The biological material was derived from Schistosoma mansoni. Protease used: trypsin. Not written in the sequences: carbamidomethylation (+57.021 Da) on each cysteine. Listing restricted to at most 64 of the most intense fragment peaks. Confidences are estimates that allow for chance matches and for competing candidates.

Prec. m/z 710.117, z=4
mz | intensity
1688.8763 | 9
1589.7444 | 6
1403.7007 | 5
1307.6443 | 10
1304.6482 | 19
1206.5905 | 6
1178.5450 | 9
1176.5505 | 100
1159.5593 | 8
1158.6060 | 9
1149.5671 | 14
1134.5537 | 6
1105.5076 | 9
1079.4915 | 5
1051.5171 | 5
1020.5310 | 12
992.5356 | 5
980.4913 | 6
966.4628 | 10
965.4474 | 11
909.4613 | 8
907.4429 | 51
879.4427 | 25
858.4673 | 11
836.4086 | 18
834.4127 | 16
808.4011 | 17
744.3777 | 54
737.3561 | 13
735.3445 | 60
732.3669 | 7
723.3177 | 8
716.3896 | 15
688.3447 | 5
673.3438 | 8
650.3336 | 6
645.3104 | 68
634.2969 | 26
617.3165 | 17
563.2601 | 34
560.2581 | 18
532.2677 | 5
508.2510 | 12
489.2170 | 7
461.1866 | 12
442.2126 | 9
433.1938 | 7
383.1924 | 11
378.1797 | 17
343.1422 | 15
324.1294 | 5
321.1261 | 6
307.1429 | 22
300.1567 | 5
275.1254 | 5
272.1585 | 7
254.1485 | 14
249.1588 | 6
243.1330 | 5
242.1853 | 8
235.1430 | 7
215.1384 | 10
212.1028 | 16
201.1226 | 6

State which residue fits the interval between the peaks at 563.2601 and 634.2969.
The spacing of 71.0368 matches alanine (A), whose residue mass is 71.0371.

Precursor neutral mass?
The value is 2836.439 Da, the product of (m/z − 1.00728) and 4.

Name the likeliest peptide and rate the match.
ALADHHVYLEGTLLKPNMVTAGQACK (high)

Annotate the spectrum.
  307.1429 y2
  378.1797 y3
  563.2601 y5
  634.2969 y6
  735.3445 y7
  834.4127 y8
  965.4474 y9
  1079.4915 y10
  1176.5505 y11
  1304.6482 y12
  1688.8763 y16
  909.4613 y17^2+
  508.2510 b5
  645.3104 b6
  744.3777 b7
  907.4429 b8
  1020.5310 b9
  1149.5671 b10
  1206.5905 b11
  1307.6443 b12
  489.2170 y4-NH3
  617.3165 a6
  879.4427 a8
  992.5356 a9
  201.1226 int VT
  212.1028 int PN
  215.1384 int TL
  242.1853 int LK
  243.1330 int LE
  254.1485 int GTL-H2O
  272.1585 int GTL
  275.1254 int HH
  300.1567 int LAD
  324.1294 int ADH
  343.1422 int PNM
  442.2126 int PNMV
  461.1866 int ADHH

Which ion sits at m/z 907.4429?
m/z 907.4429 represents b8, namely the first 8 residues (ALADHHVY), charge 1+.

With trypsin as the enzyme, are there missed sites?
No missed cleavages.

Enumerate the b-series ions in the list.
b5, b6, b7, b8, b9, b10, b11 and b12.